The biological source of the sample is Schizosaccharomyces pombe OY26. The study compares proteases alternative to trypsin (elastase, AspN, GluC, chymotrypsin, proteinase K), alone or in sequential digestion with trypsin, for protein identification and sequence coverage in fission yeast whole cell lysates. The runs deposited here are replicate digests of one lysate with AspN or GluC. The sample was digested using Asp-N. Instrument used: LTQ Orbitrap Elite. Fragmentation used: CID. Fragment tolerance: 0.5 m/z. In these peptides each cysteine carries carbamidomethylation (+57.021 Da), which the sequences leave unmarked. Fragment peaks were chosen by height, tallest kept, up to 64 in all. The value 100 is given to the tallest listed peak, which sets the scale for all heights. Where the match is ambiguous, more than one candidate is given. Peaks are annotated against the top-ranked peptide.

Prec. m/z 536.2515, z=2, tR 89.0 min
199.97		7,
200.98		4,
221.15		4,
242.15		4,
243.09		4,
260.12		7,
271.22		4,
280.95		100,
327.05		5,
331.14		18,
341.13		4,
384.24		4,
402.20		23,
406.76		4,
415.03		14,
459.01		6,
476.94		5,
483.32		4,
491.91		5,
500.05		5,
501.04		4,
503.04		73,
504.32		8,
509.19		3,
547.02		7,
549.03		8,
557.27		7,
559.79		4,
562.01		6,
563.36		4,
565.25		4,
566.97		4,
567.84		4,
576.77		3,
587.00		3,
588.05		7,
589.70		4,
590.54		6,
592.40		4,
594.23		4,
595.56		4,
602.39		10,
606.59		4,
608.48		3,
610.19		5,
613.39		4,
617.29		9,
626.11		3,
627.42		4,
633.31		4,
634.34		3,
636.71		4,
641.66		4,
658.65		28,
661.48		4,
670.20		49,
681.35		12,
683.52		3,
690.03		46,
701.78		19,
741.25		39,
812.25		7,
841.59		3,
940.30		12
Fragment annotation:
242.15,y2-H2O
260.12,y2
331.14,y3
384.24,y4-H2O
402.20,y4
557.27,b5
670.20,b6
741.25,b7
812.25,b8
940.30,b9
Top candidate: DDPNDLAAQI
Certainty: 99%
Could also be: -
Molecular formula: C44H70N12O19; Precursor mass error: +0.4 ppm; Matched intensity: 25%; Cleavages seen: 5 of 9; Organism: Schizosaccharomyces pombe; Measured neutral mass: 1070.488 Da